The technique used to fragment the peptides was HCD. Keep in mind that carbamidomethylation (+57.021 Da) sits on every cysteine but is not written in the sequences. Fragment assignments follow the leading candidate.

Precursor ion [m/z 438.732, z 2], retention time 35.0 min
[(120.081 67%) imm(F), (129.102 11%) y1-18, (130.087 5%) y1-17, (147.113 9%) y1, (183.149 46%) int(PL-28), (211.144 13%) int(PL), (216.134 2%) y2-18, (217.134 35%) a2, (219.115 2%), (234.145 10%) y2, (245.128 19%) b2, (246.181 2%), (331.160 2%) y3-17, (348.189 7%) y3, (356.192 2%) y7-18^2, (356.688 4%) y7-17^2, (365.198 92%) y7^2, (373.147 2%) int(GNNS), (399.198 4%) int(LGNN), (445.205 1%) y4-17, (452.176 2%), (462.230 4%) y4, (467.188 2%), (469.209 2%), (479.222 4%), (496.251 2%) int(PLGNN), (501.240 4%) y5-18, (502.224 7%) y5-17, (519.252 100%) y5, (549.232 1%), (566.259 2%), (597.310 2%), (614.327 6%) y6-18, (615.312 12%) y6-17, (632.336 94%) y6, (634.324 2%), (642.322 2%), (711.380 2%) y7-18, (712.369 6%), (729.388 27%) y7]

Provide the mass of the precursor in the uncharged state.
Using (m/z − 1.00728) × 2, the mass is 875.449 Da.

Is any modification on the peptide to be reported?
No.

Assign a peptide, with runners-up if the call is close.
FPLGNNSK
Certainty: almost certain

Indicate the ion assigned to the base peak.
m/z 519.252 = y5; the last 5 residues (GNNSK), charge 1+.

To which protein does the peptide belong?
E3 ubiquitin-protein ligase CCNB1IP1 (CCNB1IP1, Q9NPC3), residues 208 to 215.